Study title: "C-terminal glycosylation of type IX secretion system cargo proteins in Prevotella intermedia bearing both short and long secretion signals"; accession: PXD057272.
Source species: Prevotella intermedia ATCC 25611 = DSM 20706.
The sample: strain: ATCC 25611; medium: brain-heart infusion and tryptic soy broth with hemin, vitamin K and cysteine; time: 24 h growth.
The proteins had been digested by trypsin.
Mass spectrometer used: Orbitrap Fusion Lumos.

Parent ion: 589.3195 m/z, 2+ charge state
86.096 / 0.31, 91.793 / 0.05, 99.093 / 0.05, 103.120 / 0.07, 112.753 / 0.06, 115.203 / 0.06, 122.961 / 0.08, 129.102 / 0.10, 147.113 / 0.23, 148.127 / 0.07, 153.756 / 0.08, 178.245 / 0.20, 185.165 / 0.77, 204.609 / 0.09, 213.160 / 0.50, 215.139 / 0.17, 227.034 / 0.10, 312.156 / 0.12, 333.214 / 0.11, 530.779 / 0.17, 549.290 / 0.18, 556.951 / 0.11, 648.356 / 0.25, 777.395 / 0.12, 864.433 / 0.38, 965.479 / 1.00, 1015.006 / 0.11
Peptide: VLTSEVTN(deam)SVK
Reliability: 0.98
Mods: deamidation on N8; Formula: C50H88N12O20; Monoisotopic mass: 1176.6238 Da; Precursor error: +0.6 ppm; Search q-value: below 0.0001
Fragment matches:
  965.479 y9
  185.165 a2
  213.160 b2
  864.433 y8
  86.096 immonium L/I
  648.356 y6
  147.113 y1
  549.290 y5
  215.139 int LT
  530.779 y10-H2O++
  777.395 y7
  333.214 y3
  129.102 y1-H2O